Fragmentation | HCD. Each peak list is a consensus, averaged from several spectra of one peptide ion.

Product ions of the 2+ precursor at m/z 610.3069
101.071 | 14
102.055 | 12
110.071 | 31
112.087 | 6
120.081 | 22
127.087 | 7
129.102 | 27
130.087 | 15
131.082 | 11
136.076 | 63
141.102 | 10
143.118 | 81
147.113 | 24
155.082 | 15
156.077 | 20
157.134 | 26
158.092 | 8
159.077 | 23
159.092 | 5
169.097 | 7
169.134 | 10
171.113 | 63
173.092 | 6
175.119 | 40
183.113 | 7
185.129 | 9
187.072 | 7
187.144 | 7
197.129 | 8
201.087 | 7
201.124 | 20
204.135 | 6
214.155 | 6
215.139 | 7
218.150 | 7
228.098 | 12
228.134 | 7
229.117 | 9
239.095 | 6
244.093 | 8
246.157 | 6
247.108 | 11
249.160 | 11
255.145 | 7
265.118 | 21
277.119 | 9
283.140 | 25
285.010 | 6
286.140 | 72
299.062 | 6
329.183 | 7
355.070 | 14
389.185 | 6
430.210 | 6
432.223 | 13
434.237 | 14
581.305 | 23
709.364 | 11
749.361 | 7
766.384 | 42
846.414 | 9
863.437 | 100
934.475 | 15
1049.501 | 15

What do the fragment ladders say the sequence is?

The uncharged mass of the precursor at m/z 610.3069 (2+) is 1218.599 Da.

y series read C-terminus first; origin at water plus a proton (19.018):
y1 175.119: +156.101 = R
y2 246.157: +71.038 = A
y4 434.237: +188.080 = possibly G + M, or S + T (order not shown)
y5 581.305: +147.068 = F
y6 709.364: +128.059 = Q
y7 766.384: +57.020 = G
y8 863.437: +97.053 = P
y9 934.475: +71.038 = A
y10 1049.501: +115.026 = D
Going from the last y ion to the whole peptide (MH+): 170.11 = possibly A + V, or G + L/I (order not shown)

b ladder (N-terminus first), start = proton (1.007):
b2 171.113: +170.106 = possibly A + V, or G + L/I (order not shown)
b3 286.140: +115.027 = D

What the steps support is <170.106>DAPGQF<188.080>AR; they leave the rest open.

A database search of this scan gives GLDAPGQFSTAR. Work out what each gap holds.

GL accounts for the 170.106 gap (calc. 170.106).
ST accounts for the 188.080 gap (calc. 188.080).
Total: 1218.599 Da calculated, 1218.599 Da from the precursor.

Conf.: very high, 99%
Fragment annotation:
  863.437 y8
  143.118 a2
  286.140 b3
  171.113 b2
  766.384 y7
  175.119 y1
  283.140 internal PGQ
  159.077 internal DA-CO
  581.305 y5
  120.081 Imm-F
  201.124 internal LD-CO
  934.475 y9
  155.082 internal PG
  1049.501 y10
  101.071 Imm-Q
  434.237 y4
  432.223 y8++
  709.364 y6
  141.102 internal AP-CO
  846.414 y8-NH3
  229.117 internal LD
  158.092 y1-NH3
  127.087 internal PG-CO
  187.072 internal DA
  169.097 internal AP
  749.361 y7-NH3
  173.092 internal TA
  112.087 Imm-R-NH3
  430.210 internal PGQF
  246.157 y2